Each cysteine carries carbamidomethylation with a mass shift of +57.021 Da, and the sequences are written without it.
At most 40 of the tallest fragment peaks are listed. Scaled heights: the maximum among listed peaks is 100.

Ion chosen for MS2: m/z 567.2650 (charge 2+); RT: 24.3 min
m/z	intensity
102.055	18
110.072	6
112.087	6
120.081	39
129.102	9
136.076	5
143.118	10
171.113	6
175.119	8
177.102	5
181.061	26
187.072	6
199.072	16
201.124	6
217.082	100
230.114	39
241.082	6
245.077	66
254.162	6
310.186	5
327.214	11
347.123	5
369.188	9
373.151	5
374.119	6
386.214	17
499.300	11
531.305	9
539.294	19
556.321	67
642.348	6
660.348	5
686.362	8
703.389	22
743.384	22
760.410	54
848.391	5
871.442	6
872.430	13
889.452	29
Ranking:
1. DEEGFGIRPN - low, 50%
2. DEEGFGLRPN - low, 50%
Neutral mass: 1132.515 Da
Peak labels, taking the likeliest candidate: y2 (230.114), y3 (386.214), y4 (499.300), y5 (556.321), y6 (703.389), y7 (760.410), y8 (889.452), b2 (245.077), b3 (374.119), y3-NH3 (369.188), y5-NH3 (539.294), y6-NH3 (686.362), y7-NH3 (743.384), y8-H2O (871.442), y8-NH3 (872.430), a2 (217.082), int(GI-CO) (143.118), int(GI) (171.113), int(EG) (187.072), int(RP) (254.162), int(GIR) (327.214), immonium E (102.055), immonium R-NH3 (112.087), immonium F (120.081)

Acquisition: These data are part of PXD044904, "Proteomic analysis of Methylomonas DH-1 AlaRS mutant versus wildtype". The sample originates from Methylomonas sp. Cell lysate proteins (100 µg) in TEAB reduced with DTT, alkylated with IAA, trypsin-digested, desalted on Oasis HLB; nanoLC on PepMap C18 50 cm, 130 min gradient; Q Exactive Plus positive mode, data-dependent top 12. Sample conditions: strain: DH-1; material: cells; medium: nitrate mineral salts medium with 20% methane. Digestion protease: trypsin. Fragment spectra were generated by HCD and measured on Q Exactive Plus.